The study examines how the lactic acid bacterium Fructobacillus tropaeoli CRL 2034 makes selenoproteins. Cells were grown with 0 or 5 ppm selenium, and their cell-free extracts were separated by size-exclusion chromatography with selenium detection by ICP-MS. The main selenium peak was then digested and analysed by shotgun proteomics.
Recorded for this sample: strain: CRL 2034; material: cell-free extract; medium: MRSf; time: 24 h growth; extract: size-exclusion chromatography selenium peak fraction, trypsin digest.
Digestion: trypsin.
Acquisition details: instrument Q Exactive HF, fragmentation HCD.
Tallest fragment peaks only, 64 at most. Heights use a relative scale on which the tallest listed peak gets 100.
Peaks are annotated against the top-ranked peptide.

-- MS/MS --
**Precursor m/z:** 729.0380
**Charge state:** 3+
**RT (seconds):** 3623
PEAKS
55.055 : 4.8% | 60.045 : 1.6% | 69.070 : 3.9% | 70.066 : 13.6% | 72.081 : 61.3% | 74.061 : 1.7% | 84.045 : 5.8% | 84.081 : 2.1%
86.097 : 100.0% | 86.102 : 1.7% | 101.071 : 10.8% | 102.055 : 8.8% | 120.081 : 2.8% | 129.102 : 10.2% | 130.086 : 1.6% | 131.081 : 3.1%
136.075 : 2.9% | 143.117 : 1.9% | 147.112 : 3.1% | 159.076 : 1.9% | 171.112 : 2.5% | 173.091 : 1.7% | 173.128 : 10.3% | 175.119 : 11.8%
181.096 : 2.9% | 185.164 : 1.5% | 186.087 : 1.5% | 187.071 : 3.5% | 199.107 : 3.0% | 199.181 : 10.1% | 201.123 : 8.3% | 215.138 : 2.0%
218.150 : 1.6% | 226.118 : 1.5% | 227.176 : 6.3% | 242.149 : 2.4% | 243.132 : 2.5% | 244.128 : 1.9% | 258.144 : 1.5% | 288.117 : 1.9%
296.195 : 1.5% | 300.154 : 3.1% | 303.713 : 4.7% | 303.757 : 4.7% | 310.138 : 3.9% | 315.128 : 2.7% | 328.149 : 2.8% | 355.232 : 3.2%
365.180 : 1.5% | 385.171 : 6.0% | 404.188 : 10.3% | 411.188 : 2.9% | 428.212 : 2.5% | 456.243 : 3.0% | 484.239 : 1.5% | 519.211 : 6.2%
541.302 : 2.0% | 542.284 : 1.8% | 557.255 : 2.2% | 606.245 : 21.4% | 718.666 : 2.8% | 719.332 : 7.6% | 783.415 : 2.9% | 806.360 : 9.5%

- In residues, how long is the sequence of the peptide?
  A total of 20 residues.

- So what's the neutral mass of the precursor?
  2184.092 Da, where the mass equals 3 times (m/z − 1.00728).

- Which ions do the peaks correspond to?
  y1: 175.119
y3: 404.188
y4: 519.211
y5: 606.245
y6: 719.332
y7: 806.360
b2: 227.176
b3: 355.232
b5: 541.302
b7: 783.415
a2: 199.181
int(GE-CO): 159.076
int(PT-CO): 171.112
int(IS-CO): 173.128
int(PT-H2O): 181.096
int(QG): 186.087
int(GE): 187.071
int(PT): 199.107
int(IS): 201.123
int(EL-CO): 215.138
int(LQ): 242.149
int(EL): 243.132
int(TEG): 288.117
int(GEL): 300.154
int(EPT-H2O): 310.138
int(QGE): 315.128
int(EPT): 328.149
int(PTEG): 385.171
int(LQGE): 428.212
int(PTEGV): 484.239
immonium S: 60.045
immonium P: 70.066
immonium V: 72.081
immonium T: 74.061
immonium E-H2O: 84.045
immonium L/I: 86.097
immonium Q: 101.071
immonium E: 102.055

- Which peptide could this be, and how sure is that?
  {"LLQGELEPTEGVISISDNDR": "99%"}

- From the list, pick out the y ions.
  y1, y3, y4, y5, y6 and y7.

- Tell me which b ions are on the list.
  b2, b3, b5 and b7.

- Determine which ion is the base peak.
  Peak m/z 86.097 -> immonium L/I: the immonium ion of leucine or isoleucine.

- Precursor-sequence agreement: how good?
  Calculation gives m/z 729.0376, hence an error of +0.5 ppm.